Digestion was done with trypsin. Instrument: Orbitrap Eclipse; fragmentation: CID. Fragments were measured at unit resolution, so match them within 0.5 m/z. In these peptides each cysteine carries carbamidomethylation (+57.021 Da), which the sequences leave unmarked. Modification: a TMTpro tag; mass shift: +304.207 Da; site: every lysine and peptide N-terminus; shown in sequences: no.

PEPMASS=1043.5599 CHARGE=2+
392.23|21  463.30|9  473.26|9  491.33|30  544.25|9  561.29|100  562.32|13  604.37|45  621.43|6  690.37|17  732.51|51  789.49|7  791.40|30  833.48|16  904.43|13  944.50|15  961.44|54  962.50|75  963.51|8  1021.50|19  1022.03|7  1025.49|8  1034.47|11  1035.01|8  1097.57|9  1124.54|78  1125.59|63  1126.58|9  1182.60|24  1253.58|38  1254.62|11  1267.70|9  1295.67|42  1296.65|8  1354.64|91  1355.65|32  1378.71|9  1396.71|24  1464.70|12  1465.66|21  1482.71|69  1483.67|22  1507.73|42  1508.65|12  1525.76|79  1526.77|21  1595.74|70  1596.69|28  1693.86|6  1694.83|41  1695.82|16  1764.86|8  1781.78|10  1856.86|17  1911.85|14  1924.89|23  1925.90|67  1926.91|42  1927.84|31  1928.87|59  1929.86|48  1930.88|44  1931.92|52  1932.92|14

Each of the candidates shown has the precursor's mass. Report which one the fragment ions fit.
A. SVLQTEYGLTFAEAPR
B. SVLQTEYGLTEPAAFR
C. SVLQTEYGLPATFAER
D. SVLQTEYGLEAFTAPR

B, SVLQTEYGLTEPAAFR. Match counts for b and y ions: 22 for A, 24 for B, 20 for C and 20 for D.

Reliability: almost certain
Peak assignments: 392.23 -> b1; 463.30 -> a2; 473.26 -> b2-H2O; 491.33 -> b2; 544.25 -> y5-NH3; 561.29 -> y5; 562.32 -> y5 isotope; 604.37 -> b3; 690.37 -> y6; 732.51 -> b4; 789.49 -> y14-H2O²⁺; 791.40 -> y7; 833.48 -> b5; 904.43 -> y8; 944.50 -> b6-H2O or y9-NH3; 961.44 -> y9; 962.50 -> b6; 963.51 -> b6 isotope; 1034.47 -> prec-H2O²⁺; 1097.57 -> a7; 1124.54 -> y10; 1182.60 -> b8; 1253.58 -> y11; 1254.62 -> y11 isotope; 1267.70 -> a9; 1295.67 -> b9; 1296.65 -> b9 isotope; 1354.64 -> y12; 1355.65 -> y12 isotope; 1378.71 -> b10-H2O; 1396.71 -> b10; 1464.70 -> y13-H2O; 1465.66 -> y13-NH3; 1482.71 -> y13; 1483.67 -> y13 isotope; 1507.73 -> b11-H2O; 1508.65 -> b11-H2O isotope; 1525.76 -> b11; 1526.77 -> b11 isotope; 1595.74 -> y14; 1596.69 -> y14 isotope; 1693.86 -> b13; 1694.83 -> y15; 1695.82 -> y15 isotope; 1764.86 -> b14; 1911.85 -> b15